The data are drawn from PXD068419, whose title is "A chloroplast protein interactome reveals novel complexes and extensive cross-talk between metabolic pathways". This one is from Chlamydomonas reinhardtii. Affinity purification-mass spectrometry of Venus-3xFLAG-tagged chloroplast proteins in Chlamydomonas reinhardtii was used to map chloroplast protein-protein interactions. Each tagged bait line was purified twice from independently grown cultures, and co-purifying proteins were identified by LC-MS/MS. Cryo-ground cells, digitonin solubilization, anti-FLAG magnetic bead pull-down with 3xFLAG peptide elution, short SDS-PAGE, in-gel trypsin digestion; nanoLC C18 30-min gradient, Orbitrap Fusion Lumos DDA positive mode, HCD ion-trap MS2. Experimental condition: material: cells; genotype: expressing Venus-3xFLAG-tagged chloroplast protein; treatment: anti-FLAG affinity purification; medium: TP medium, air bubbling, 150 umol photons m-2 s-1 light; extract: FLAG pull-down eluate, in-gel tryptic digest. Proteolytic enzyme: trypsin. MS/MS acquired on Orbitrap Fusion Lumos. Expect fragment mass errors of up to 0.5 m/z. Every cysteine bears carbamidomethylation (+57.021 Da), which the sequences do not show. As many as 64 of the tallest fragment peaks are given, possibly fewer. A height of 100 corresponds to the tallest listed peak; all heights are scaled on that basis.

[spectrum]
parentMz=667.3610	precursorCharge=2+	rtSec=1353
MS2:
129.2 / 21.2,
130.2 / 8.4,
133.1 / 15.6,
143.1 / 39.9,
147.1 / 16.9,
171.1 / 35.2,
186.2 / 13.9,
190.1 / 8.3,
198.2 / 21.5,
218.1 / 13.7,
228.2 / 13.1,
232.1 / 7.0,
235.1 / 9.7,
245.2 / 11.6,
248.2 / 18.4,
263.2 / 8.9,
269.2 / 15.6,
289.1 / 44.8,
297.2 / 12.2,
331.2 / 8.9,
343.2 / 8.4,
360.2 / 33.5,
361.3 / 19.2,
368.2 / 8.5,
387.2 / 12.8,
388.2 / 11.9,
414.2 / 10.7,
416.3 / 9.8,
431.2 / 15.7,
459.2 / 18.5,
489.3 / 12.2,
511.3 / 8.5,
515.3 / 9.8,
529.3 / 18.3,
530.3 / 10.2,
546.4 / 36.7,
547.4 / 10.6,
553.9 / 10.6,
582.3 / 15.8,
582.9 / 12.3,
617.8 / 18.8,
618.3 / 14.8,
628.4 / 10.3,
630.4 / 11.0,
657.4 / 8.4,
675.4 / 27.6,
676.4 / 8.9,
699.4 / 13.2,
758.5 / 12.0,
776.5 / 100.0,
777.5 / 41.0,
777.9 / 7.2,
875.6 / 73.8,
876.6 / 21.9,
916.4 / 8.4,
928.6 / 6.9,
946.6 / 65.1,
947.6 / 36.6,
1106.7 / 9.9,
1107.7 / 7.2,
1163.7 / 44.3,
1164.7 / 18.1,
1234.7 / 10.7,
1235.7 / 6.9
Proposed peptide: VAGCAVTEGKLTK
Posterior probability: 0.99
PTMs: only the fixed ones
Cleavages seen: 12 of 12
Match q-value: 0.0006
Protein's organism: Chlamydomonas reinhardtii
Labelled peaks: 129.2 [y1-H2O+], 143.1 [a2+], 147.1 [y1+], 171.1 [b2+], 228.2 [b3+], 248.2 [y2+], 360.2 [a4+], 361.3 [y3+], 388.2 [b4+], 431.2 [a5+], 459.2 [b5+], 489.3 [y4+], 529.3 [y5-NH3+], 546.4 [y5+], 547.4 [y5+ isotope], 553.9 [y10++], 582.3 [y11++], 617.8 [y12++], 657.4 [y6-H2O+], 675.4 [y6+], 676.4 [y6+ isotope], 758.5 [y7-H2O+], 776.5 [y7+], 777.5 [y7+ isotope], 875.6 [y8+], 876.6 [y8+ isotope], 928.6 [y9-H2O+], 946.6 [y9+], 947.6 [y9+ isotope], 1106.7 [y10+], 1107.7 [y10+ isotope], 1163.7 [y11+], 1164.7 [y11+ isotope], 1234.7 [y12+], 1235.7 [y12+ isotope]